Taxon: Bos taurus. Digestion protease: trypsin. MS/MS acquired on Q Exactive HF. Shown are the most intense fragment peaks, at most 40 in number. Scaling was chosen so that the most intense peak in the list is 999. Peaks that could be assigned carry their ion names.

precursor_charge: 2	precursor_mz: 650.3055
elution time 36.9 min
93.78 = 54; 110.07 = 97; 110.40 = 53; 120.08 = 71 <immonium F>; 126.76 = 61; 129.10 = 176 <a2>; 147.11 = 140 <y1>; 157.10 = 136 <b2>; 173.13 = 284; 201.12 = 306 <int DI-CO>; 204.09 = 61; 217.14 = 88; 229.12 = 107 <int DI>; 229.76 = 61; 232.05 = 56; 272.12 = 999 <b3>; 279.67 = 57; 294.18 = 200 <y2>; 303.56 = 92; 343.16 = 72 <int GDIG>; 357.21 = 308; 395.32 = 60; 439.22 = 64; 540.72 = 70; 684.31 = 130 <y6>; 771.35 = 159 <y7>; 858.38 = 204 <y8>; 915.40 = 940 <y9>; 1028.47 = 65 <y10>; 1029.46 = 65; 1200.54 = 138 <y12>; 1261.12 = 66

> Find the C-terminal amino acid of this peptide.
Lysine (K).

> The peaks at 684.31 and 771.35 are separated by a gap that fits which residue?
The residue mass of serine (S) is 87.03, which matches the gap of 87.04.

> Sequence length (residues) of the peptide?
Its length is 13 residues.

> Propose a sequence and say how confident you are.
VGDIGSSSSTDFK
Reliability: 0.99
Next best: nothing close

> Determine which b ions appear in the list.
b2 and b3.